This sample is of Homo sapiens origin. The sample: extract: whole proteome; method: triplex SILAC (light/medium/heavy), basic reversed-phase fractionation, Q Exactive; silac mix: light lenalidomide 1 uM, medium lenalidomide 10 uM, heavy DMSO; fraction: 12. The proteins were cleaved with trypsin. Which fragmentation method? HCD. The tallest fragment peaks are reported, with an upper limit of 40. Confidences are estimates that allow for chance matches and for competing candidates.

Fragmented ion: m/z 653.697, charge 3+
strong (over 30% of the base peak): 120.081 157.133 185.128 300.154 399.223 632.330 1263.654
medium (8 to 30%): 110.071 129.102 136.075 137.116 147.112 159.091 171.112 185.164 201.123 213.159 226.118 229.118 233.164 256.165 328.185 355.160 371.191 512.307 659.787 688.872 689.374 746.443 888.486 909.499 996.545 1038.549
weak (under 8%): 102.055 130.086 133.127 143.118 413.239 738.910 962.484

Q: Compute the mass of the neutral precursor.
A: Evaluating 3 × (m/z − 1.00728) gives 1958.069 Da.

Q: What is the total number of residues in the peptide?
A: It contains 18 residues.

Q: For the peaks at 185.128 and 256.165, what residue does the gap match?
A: The gap comes to 71.037. The residue that fits is alanine (A), residue mass 71.037.

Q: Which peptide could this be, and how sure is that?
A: ALADIVIPQEYGITKAEK - secure, 99%

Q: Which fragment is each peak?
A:
| m/z | ion |
|---|---|
| 147.11 | y1+ |
| 746.44 | y7+ |
| 909.50 | y8+ |
| 1038.55 | y9+ |
| 1263.65 | y11+ |
| 632.33 | y11++ |
| 688.87 | y12++ |
| 185.13 | b2+ |
| 256.17 | b3+ |
| 371.19 | b4+ |
| 129.10 | y1-H2O+ |
| 130.09 | y1-NH3+ |
| 157.13 | a2+ |
| 143.12 | int. GI-CO |
| 171.11 | int. GI |
| 185.16 | int. IV-CO |
| 201.12 | int. DI-CO |
| 213.16 | int. IV |
| 226.12 | int. PQ |
| 229.12 | int. DI |
| 300.15 | int. LAD |
| 328.19 | int. DIV |
| 355.16 | int. PQE |
| 399.22 | int. ADIV |
| 413.24 | int. LADI |
| 102.06 | immonium E |
| 136.08 | immonium Y |
| 689.37 | y12++ iso1 |

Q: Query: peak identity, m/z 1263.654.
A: m/z 1263.654 is y11+: the last 11 residues (PQEYGITKAEK), charge 1+.